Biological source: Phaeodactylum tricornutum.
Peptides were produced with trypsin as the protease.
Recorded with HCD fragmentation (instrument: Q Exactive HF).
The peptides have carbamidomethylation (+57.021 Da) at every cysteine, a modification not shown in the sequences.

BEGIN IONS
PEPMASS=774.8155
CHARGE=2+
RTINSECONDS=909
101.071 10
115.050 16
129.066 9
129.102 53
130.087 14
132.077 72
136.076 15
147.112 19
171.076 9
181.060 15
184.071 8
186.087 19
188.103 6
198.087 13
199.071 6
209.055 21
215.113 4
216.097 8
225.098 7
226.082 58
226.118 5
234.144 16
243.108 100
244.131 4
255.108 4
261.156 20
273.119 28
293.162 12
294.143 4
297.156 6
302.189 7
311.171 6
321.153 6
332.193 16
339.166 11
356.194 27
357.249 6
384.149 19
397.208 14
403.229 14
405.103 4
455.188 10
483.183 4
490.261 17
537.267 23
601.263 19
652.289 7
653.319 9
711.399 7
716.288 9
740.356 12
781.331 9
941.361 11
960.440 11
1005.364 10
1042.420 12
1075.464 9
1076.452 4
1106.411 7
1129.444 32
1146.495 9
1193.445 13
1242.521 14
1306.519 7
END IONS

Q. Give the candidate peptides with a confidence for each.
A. NQLSTCEDGM[Oxidation]YSK (very strong)

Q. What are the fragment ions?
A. [(101.071, "imm. Q"), (129.102, "y1-H2O"), (130.087, "y1-NH3"), (136.076, "imm. Y"), (147.112, "y1"), (215.113, "a2"), (225.098, "b2-H2O"), (226.082, "b2-NH3"), (234.144, "y2"), (243.108, "b2"), (339.166, "b3-NH3"), (356.194, "b3"), (397.208, "y3"), (537.267, "y5-CH4SO"), (601.263, "y5"), (652.289, "y6-CH4SO"), (716.288, "y6"), (781.331, "y7-CH4SO"), (941.361, "y8-CH4SO"), (1005.364, "y8"), (1042.420, "y9-CH4SO"), (1106.411, "y9"), (1129.444, "y10-CH4SO"), (1193.445, "y10"), (1242.521, "y11-CH4SO"), (1306.519, "y11")]
Probably mixed in: QSGQADGYSYSAANK, 2+, precursor 773.84. Ions: b2 216.097, y2 261.156, b3 273.119, y3 332.193, y4 403.229, y5 490.261, y7 740.356, y9 960.440, y10 1075.464